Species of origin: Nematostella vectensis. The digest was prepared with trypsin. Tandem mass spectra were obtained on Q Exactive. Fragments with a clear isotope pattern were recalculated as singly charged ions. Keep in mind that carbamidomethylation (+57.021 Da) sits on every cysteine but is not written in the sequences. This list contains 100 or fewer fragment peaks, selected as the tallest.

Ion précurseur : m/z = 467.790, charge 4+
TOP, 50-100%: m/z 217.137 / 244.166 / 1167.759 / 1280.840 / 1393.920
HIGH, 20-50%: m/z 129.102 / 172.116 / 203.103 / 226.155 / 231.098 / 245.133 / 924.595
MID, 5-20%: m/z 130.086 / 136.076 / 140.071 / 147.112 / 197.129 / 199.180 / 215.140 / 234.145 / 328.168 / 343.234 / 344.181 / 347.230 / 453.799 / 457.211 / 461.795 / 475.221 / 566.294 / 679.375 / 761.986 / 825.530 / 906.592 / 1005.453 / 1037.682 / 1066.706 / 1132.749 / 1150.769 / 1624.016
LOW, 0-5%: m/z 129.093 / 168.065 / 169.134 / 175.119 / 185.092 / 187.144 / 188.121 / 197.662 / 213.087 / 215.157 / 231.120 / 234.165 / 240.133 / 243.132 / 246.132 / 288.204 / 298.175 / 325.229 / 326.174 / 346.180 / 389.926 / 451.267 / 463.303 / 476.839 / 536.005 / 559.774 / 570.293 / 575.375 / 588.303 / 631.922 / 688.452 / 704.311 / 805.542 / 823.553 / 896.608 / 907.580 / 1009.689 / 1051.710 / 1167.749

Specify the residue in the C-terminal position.
That is lysine (K).

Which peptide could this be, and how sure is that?
MITEIITNVRLLKVPK
P(correct): 99%

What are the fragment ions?
- 129.102: y1-H2O
- 130.086: y1-NH3
- 147.112: y1
- 169.134: int(VP-CO)
- 187.144: int(IT-CO)
- 197.129: int(VP)
- 203.103: int(TE-CO)
- 213.087: int(TE-H2O)
- 215.140: int(IT)
- 217.137: a2
- 226.155: y2-H2O
- 231.098: int(TE)
- 243.132: int(EI)
- 244.166: y2
- 245.133: b2
- 326.174: int(ITE-H2O)
- 328.168: b3-H2O
- 343.234: y3
- 344.181: int(ITE)
- 346.180: b3
- 389.926: y10^3
- 457.211: b4-H2O
- 475.221: b4
- 476.839: y8^2
- 570.293: b5-H2O
- 575.375: y10-H2O^2
- 588.303: b5
- 631.922: y11-H2O^2
- 688.452: y12-H2O^2
- 761.986: y13^2
- 1066.706: y9
- 1167.759: y10
- 1280.840: y11
- 1393.920: y12
- 1624.016: y14

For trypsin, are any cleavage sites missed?
2, C-terminal to R10 and K13.

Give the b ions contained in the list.
b2, b3, b4 and b5.

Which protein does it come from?
Vitellogenin (NEMVEDRAFT_v1g205229, A7S177), residues 404 to 419.

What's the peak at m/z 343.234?
m/z 343.234 is identified as y3, representing the last 3 residues (VPK), charge 1+.